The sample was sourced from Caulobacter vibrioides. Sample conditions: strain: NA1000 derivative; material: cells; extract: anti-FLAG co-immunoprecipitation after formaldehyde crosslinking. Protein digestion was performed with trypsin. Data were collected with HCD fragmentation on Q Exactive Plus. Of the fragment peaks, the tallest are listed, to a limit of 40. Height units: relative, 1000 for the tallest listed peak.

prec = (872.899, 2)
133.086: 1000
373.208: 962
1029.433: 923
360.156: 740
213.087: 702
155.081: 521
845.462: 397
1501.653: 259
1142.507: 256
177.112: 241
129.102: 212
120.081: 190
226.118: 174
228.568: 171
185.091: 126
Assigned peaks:
* 373.208 = y3
* 1029.433 = y8
* 1142.507 = y9
* 1501.653 = y12
* 129.102 = y1-H2O
* 155.081 = b2-H2O
* 226.118 = b3-H2O
* 185.091 = int(PD-CO)
* 213.087 = int(PD)
* 360.156 = int(PDF)
* 120.081 = F immonium
Match: ATAPDFISFC[+57.0215]FDPEK
Reliability: 90%
Elemental formula: C80H113N17O25S | Backbone bonds with an ion: 4 of 14 | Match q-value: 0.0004 | Source protein: Uroporphyrinogen decarboxylase (hemE, B8GW41) | Protein positions: 46-60